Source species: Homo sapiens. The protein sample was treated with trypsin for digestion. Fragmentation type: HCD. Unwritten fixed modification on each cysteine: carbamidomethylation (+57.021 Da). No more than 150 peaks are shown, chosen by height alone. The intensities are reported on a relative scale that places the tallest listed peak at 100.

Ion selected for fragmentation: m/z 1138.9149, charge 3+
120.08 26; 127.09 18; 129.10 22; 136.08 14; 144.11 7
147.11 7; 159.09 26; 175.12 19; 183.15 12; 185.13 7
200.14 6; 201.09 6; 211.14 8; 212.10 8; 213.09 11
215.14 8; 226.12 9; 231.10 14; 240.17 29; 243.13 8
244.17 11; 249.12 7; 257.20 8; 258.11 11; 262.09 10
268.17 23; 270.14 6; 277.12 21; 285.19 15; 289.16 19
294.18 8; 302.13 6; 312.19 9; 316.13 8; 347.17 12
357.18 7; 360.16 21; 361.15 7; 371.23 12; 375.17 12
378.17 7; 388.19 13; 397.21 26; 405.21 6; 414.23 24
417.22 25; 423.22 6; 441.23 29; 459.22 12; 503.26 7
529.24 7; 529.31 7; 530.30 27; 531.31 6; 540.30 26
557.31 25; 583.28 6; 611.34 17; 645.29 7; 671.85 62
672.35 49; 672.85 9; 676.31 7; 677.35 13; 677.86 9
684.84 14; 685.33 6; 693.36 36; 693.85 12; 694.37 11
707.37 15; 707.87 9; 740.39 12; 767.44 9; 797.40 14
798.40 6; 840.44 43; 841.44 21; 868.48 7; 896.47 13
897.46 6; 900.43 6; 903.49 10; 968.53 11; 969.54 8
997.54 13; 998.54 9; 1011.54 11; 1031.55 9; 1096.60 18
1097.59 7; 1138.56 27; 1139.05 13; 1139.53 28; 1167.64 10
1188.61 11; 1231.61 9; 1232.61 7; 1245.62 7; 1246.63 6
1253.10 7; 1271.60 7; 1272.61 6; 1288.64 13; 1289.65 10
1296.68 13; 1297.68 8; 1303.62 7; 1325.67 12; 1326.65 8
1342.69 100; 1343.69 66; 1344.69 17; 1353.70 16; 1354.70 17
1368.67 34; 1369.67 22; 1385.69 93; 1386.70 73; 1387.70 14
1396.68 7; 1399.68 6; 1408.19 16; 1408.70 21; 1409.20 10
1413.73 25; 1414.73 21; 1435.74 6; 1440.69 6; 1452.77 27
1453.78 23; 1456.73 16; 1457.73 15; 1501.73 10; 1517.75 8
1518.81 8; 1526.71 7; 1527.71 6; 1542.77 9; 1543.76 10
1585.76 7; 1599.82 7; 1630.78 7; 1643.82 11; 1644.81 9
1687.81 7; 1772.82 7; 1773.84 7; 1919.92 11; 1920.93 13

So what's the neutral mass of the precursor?
3413.723 Da, which is the difference m/z − 1.00728 multiplied by 3.

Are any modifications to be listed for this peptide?
Yes, list carbamylation on K23.

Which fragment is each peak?
y11 at 1385.69; y11 13C at 1386.70; y6 at 840.44; y5 at 693.36; y11-17 at 1368.67; internal-PLTE at 441.23; b13 at 1452.77; y4 at 530.30; immonium W at 159.09; immonium F at 120.08; internal-PLTEV at 540.30; b4 at 557.31; y3 at 417.22; b13 13C at 1453.78; y11-17 13C at 1369.67; internal-FE at 277.12; internal-FET-18 at 360.16; y6 13C at 841.44; y2 at 289.16; y1 at 175.12; b9 at 1096.60; b12 13C at 1354.70; internal-PLTEVA at 611.34; y12 at 1456.73; b12 at 1353.70; y12 13C at 1457.73; y11-17(2+) at 684.84; y11 13C2 at 1387.70; immonium Y at 136.08; internal-TE at 231.10; b12(2+) at 677.35; b8 at 997.54; b11 at 1296.68; y10 at 1288.64; b3 at 371.23; internal-PGGY at 375.17; internal-PL-28 at 183.15; y5 13C at 694.37; internal-AEG at 258.11; y7 at 1011.54; internal-TE-18 at 213.09; y28(2+) at 1643.82; b10 at 1167.64; y10 13C at 1289.65; internal-APG at 226.12; internal-PLT at 312.19; b12(2+) 13C at 677.86; b8 13C at 998.54; y9 at 1231.61; b6 at 767.44; internal-LE at 243.13; a8 at 969.54; internal-LT at 215.14; internal-EW at 316.13; internal-PGG at 212.10; internal-PL at 211.14; internal-PLT-18 at 294.18; b11 13C at 1297.68; y13 at 1585.76; y10-17 at 1271.60; internal-FE-28 at 249.12; internal-FET at 378.17; internal-VAEG at 357.18; a4 at 529.31; y9 13C at 1232.61; y11-17(2+) 13C at 685.33; internal-TEA at 302.13; y4 13C at 531.31; internal-AE at 201.09; y10-17 13C at 1272.61; b13-17 at 1435.74; internal-YLQ at 405.21

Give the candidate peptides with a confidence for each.
KLEWPLTEVAEGVFETEAPGGYK(+43.01)FYLQNR
Confidence: very strong
Other contenders: none

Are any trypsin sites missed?
1, after K1.

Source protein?
Glyoxalase domain-containing protein 4 (GLOD4, Q9HC38), residues 117 to 145.

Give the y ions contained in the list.
y1, y2, y3, y4, y5, y6, y7, y9, y10, y11, y12, y13 and y28.